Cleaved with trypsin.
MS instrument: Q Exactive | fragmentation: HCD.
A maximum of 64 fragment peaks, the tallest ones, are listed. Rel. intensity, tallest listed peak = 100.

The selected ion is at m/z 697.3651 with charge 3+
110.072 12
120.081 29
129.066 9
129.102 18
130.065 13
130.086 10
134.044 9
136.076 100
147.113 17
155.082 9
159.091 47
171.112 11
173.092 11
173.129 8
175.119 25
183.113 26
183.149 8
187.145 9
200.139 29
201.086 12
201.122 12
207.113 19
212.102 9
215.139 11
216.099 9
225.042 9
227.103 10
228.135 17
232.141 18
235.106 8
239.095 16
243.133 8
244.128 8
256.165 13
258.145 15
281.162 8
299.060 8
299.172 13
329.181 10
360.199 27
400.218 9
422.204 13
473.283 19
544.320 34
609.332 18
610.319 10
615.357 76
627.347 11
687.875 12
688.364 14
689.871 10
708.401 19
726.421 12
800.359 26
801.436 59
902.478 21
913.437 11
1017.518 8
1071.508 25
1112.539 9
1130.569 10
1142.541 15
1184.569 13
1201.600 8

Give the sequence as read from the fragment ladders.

The precursor sits at m/z 697.3651 with charge 3+, so the neutral mass is 2089.073 Da.

y ladder, starting at 19.018 for water plus a proton, read from the C-terminus:
y1 175.119: +156.101 = R
y2 232.141: +57.022 = G
y3 360.199: +128.058 = Q
y4 473.283: +113.084 = L/I
y5 544.320: +71.037 = A
y6 615.357: +71.037 = A
y7 801.436: +186.079 = W
y8 902.478: +101.042 = T
y10 1130.569: +228.091 = tentatively M + P, or N + N, order unknown
y11 1201.600: +71.031 = A
Difference between MH+ and the last y ion: 888.48 = an open gap

Beginning at a proton (1.007), read the b ions from the N-terminus:
b2 228.135: +227.128 = tentatively A + R, or L/I + N, or Q + V, order unknown
b3 299.172: +71.037 = A
b4 400.218: +101.046 = T
b ion 627.347: +227.129 = tentatively A + R, or L/I + N, or Q + V, order unknown
b ion 726.421: +99.074 = V

From b 726.421, y 1201.600 and the neutral mass: 163.07 = Y

These singly charged ions give only part of the sequence: [227.128 Da]AT[227.129 Da]VYA[228.091 Da]TWAALQGR. L is written for L/I.

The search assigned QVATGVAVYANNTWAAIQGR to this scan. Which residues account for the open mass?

QV accounts for the 227.128 gap (calc. 227.127).
GVA accounts for the 227.129 gap (calc. 227.127).
NN accounts for the 228.091 gap (calc. 228.086).
Its calculated mass is 2089.070 Da, and the precursor gives 2089.073.

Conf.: 99%
Ions assigned: 136.076 imm Y | 615.357 y6 | 801.436 y7 | 159.091 imm W | 544.320 y5 | 200.139 a2 | 360.199 y3 | 175.119 y1 | 902.478 y8 | 473.283 y4 | 708.401 b8-H2O | 207.113 YA-CO internal | 232.141 y2 | 609.332 b7-H2O | 228.135 b2 | 258.145 TGV internal | 299.172 b3 | 256.165 AAI internal | 1184.569 y11-NH3 | 726.421 b8 | 171.112 VA internal | 173.092 AT internal | 627.347 b7 | 610.319 b7-NH3 | 1130.569 y10 | 329.181 VATG internal | 155.082 AT-H2O internal | 400.218 b4 | 216.099 NT internal | 235.106 YA internal | 1201.600 y11 | 281.162 b3-H2O